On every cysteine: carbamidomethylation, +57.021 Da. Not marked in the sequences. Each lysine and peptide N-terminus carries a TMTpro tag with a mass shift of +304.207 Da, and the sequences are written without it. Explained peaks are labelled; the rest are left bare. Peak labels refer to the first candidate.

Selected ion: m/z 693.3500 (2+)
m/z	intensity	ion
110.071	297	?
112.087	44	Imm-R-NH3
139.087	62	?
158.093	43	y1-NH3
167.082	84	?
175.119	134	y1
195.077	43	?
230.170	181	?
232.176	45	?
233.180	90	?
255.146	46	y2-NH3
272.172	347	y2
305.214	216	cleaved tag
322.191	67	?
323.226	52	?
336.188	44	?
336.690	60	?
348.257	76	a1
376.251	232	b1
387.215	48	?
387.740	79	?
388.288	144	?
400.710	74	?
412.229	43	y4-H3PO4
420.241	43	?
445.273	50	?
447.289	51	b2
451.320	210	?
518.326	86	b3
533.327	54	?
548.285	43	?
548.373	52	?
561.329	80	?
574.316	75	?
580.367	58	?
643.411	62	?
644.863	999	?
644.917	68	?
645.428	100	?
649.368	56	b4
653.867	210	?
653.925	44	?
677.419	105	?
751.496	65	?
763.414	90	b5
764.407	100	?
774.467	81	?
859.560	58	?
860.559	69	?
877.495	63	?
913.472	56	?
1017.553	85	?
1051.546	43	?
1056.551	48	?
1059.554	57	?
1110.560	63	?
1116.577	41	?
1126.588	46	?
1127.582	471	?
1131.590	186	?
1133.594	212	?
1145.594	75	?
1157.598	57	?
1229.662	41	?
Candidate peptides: {"AAAMNLAS[Phospho]PR": "99%"}
Formula: C49[13C]7H98N15[15N]2O19PS | Monoisotopic mass: 1384.6859 Da | Precursor error: -0.3 ppm | Share of listed intensity explained: 21% | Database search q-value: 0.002 | Observed mass: 1384.685 Da | Stretches of unproven order: L6-S8

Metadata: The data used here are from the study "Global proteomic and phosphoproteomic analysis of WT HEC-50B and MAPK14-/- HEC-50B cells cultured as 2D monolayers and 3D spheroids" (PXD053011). This sample is of Homo sapiens origin. The study asks how 3D spheroid culture, which mimics malignant peritoneal effusion, changes the proteome and phosphoproteome of high grade endometrial carcinoma cells, and whether the kinase MAPK14 (p38a) is needed for these changes. Wild type and MAPK14 knockout HEC-50B cells were grown as 2D monolayers or 3D spheroids for 12 days in biological triplicate, then TMTpro 16plex labelled and pooled. These runs are the phosphopeptide-enriched fractions of the pooled plex. Experimental condition: strain: HEC-50B; material: cells; time: 12 days culture; extract: phosphopeptides (Fe-NTA enrichment); mixed conditions: wild type and MAPK14 knockout, 2D monolayer and 3D spheroid; fraction: 4. Digestion: trypsin. The spectra come from Orbitrap Exploris 480, and fragmentation was by HCD.